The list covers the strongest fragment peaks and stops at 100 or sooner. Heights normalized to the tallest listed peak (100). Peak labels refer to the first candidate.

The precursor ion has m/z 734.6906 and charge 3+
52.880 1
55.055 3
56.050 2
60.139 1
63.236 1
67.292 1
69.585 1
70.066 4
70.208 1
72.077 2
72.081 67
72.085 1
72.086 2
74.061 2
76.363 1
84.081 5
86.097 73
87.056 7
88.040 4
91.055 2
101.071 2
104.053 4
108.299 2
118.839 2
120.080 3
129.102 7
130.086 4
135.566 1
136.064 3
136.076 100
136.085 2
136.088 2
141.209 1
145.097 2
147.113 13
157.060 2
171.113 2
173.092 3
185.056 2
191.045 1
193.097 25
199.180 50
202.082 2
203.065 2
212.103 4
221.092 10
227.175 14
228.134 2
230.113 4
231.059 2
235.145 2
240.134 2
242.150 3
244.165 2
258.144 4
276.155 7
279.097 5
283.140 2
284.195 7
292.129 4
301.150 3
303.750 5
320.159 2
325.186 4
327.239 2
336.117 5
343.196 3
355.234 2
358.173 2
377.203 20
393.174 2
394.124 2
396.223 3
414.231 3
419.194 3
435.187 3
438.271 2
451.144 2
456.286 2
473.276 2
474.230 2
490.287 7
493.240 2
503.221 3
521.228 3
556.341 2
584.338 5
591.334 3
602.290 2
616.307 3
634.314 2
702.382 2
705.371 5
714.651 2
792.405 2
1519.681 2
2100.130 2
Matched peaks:
| m/z | ion |
|---|---|
| 147.113 | y1 |
| 74.061 | y1^2 |
| 276.155 | y2 |
| 377.203 | y3 |
| 490.287 | y4 |
| 591.334 | y5 |
| 705.371 | y6 |
| 792.405 | y7 |
| 227.175 | b2 |
| 284.195 | b3 |
| 355.234 | b4 |
| 456.286 | b5 |
| 584.338 | b7 |
| 129.102 | y1-H2O |
| 130.086 | y1-NH3 |
| 258.144 | y2-H2O |
| 438.271 | b5-H2O |
| 199.180 | a2 |
| 327.239 | a4 |
| 556.341 | a7 |
| 145.097 | AT-CO internal |
| 171.113 | IG internal |
| 173.092 | AT internal |
| 193.097 | GY-CO internal |
| 202.082 | NS internal |
| 203.065 | DD-CO internal |
| 212.103 | GAT-H2O internal |
| 221.092 | GY internal |
| 230.113 | GAT internal |
| 231.059 | DD internal |
| 242.150 | IGA internal |
| 279.097 | YD internal |
| 292.129 | AGY internal |
| 301.150 | GATA internal |
| 320.159 | GYV internal |
| 336.117 | GYD internal |
| 343.196 | IGAT internal |
| 393.174 | TAGY internal |
| 394.124 | YDD internal |
| 435.187 | VGYD internal |
| 451.144 | GYDD internal |
| 72.081 | immonium V |
| 84.081 | immonium K-NH3 |
| 86.097 | immonium L/I |
| 87.056 | immonium N |
| 88.040 | immonium D |
| 136.076 | immonium Y |
Peptide candidates:
1. LIGATAGYVGYDDNSNTLTEK: 99%
Formula: C95H148N24O36; Calculated monoisotopic mass: 2201.0488 Da; Bond coverage: 12 of 20; Source protein: ATP-binding subunit ClpA (ClpA) (FTRO_0080070, A0A3F3H4L1); Location: 504-524; Taxon: Fructobacillus tropaeoli; Observed mass: 2201.050 Da; Order taken from the database: A6-G7, Y8-N14

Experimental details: Sample organism: Fructobacillus tropaeoli. Conditions of this sample: strain: CRL 2034; material: cell-free extract; medium: MRSf; time: 24 h growth; extract: size-exclusion chromatography selenium peak fraction, trypsin digest. Cleaved with trypsin. Mass spectrometer: Q Exactive HF. Fragmentation method: HCD.